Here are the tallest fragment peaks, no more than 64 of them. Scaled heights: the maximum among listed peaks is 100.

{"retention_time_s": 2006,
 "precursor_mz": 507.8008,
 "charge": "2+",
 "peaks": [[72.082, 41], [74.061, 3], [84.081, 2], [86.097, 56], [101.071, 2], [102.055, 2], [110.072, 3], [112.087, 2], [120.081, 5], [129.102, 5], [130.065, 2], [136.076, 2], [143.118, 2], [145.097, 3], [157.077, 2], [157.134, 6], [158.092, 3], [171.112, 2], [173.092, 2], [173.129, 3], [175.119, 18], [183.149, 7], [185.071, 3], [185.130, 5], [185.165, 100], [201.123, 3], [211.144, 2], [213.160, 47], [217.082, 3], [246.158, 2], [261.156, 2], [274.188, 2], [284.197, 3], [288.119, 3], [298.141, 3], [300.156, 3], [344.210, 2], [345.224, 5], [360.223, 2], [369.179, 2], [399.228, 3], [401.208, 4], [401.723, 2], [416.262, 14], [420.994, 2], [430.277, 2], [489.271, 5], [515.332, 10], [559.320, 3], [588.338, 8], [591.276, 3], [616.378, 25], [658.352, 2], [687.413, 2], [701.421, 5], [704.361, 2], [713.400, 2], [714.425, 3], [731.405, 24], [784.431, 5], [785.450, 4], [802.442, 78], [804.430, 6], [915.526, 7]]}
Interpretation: VLADTVAAVR
Probability: 99%
PTMs: none; Chemical formula: C44H79N13O14; Bonds covered: 9 of 9; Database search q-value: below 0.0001; Protein: Stress-inducible protein putative adenine nucleotide-binding domain (FRAAL4243, Q0RHY8); Position in protein: 62-71; Protein's organism: Frankia alni; Order not shown by the fragments: none
Assigned peaks: y1 at 175.119, y2 at 274.188, y3 at 345.224, y4 at 416.262, y5 at 515.332, y6 at 616.378, y7 at 731.405, y8 at 802.442, y8++ at 401.723, y9 at 915.526, b2 at 213.160, b3 at 284.197, b4 at 399.228, y1-NH3 at 158.092, y7-H2O at 713.400, y8-H2O at 784.431, a2 at 185.165, int. VA-CO at 143.118, int. LA-CO at 157.134, int. VA at 171.112, int. TV-CO at 173.129, int. LA at 185.130, int. TV at 201.123, int. ADT at 288.119, int. LAD at 300.156, imm(V) at 72.082, imm(T) at 74.061, imm(L/I) at 86.097, imm(R-NH3) at 112.087
Likely co-fragmented peptide: ESVIVEVGGK, charge 2, m/z 508.79; its peaks: b2 at 217.082, y3 at 261.156, y4 at 360.223, y6 at 588.338, y7 at 701.421

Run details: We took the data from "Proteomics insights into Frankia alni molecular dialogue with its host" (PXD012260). The sample is from Frankia alni ACN14a. Experimental condition: strain: ACN14a. The digestion used trypsin. The instrument in this experiment was Q Exactive.